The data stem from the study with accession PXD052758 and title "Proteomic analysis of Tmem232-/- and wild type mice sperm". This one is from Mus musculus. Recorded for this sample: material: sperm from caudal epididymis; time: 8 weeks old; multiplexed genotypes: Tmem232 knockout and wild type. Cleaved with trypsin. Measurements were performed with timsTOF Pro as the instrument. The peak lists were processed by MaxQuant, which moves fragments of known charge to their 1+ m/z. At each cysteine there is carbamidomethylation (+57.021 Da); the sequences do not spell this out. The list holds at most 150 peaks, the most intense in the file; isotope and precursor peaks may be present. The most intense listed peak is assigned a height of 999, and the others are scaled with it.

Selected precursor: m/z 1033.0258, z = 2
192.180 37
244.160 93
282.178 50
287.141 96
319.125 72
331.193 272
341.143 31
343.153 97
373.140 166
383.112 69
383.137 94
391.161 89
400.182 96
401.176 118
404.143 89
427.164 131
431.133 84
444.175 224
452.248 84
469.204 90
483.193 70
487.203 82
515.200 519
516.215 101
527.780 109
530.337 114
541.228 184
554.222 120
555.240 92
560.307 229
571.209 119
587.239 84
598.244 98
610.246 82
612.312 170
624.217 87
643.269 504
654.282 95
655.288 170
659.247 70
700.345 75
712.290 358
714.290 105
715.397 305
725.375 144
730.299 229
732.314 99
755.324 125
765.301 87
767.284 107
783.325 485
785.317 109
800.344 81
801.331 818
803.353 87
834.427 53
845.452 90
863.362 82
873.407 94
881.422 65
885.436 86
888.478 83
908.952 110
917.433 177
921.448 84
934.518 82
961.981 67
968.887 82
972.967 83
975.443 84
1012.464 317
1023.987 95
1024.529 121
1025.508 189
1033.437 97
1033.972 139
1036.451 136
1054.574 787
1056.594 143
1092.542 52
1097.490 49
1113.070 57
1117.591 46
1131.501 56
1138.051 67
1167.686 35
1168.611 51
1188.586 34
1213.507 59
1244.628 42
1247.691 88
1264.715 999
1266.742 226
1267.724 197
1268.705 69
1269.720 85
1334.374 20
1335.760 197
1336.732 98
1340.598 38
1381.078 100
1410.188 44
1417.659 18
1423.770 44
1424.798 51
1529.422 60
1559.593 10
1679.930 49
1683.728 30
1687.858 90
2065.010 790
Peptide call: AAEN[Deamidated]GAQSAPLPLEGVDISPK (85%)
PTMs: deamidation on N4 | Formula: C89H145N23O33 | Theoretical neutral mass: 2064.0375 Da | Mass error: -0.2 ppm | Share of listed intensity explained: 40% | Backbone bonds with an ion: 10 of 20 | Source protein: Peptidyl-prolyl cis-trans isomerase FKBP4 (Fkbp4, P30416) | Position in protein: 8-28 | Species: Mus musculus
Peak assignments:
y2	244.160
int. APL	282.178
y3	331.193
b5	444.175
b6	515.200
b7	643.269
b8-18	712.290
y7	715.397
b8	730.299
b9-18	783.325
b9	801.331
y18-18^2	888.478
y19^2	961.981
prec-17^2	1024.529
y10	1054.574
y12-17	1247.691
y12	1264.715
y13	1335.760